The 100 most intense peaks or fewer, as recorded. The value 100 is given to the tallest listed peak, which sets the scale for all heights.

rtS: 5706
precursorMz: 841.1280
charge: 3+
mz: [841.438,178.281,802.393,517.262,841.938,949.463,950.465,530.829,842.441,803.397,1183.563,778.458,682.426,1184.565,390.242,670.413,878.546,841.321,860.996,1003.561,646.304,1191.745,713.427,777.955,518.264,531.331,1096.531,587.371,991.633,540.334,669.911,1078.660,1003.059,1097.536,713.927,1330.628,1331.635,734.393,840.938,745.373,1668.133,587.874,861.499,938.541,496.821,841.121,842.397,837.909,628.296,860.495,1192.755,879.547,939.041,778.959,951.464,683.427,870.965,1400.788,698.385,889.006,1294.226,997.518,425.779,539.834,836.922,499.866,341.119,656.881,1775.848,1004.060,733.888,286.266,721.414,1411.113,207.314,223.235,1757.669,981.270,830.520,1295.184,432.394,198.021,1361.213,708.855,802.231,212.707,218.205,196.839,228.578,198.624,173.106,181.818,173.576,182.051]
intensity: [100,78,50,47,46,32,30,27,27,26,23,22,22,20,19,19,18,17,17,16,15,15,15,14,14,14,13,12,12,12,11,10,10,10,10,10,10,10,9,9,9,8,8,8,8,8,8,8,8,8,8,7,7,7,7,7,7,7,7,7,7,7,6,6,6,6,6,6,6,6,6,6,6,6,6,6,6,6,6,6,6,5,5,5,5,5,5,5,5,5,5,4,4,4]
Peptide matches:
* LRGEILPVISLFSFFGVEPEGSK 99%
PTMs: none; Molecular formula: C119H185N27O33; Calculated monoisotopic mass: 2520.3628 Da; Mass error: -0.3 ppm; Share of listed intensity explained: 53%; Backbone bonds with an ion: 13 of 22; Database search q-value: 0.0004; Taxon: Bacillus subtilis; Order not fixed by the main ion series: L1-L6, P19-K23
Peak assignments:
* 390.24 = b7++
* 517.26 = y5
* 518.26 = y5 13C
* 530.83 = b10-H2O++
* 531.33 = b10-H2O++ 13C
* 539.83 = b10++
* 587.37 = b11-H2O++
* 587.87 = b11-H2O++ 13C
* 628.30 = y6-H2O
* 646.30 = y6
* 669.91 = b12++
* 682.43 = b6
* 683.43 = b6 13C
* 713.43 = b13++
* 713.93 = b13++ 13C
* 745.37 = y7
* 777.96 = b14-H2O++
* 778.46 = b14-H2O++ 13C
* 778.96 = b14-H2O++ 13C2
* 802.39 = y8
* 803.40 = y8 13C
* 860.50 = b15++
* 878.55 = b8
* 879.55 = b8 13C
* 889.01 = b16++
* 938.54 = b17++
* 939.04 = b17++ 13C
* 949.46 = y9
* 950.47 = y9 13C
* 951.46 = y9 13C2
* 991.63 = b9
* 1003.06 = b18++
* 1003.56 = b18++ 13C
* 1004.06 = b18++ 13C2
* 1078.66 = b10
* 1096.53 = y10
* 1097.54 = y10 13C
* 1183.56 = y11
* 1184.57 = y11 13C
* 1191.75 = b11
* 1192.76 = b11 13C
* 1330.63 = y12
* 1331.64 = y12 13C

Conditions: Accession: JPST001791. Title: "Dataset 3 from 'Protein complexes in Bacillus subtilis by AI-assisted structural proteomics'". Sampled organism(s): Bacillus subtilis subsp. subtilis str. 168. Sample details: strain: 168; material: cells, soluble proteome; treatment: in-cell crosslinking with DSSO; extract: crosslinked peptides enriched by cation exchange and size exclusion chromatography. The protease used was trypsin. The measurements were made on Orbitrap Fusion Lumos.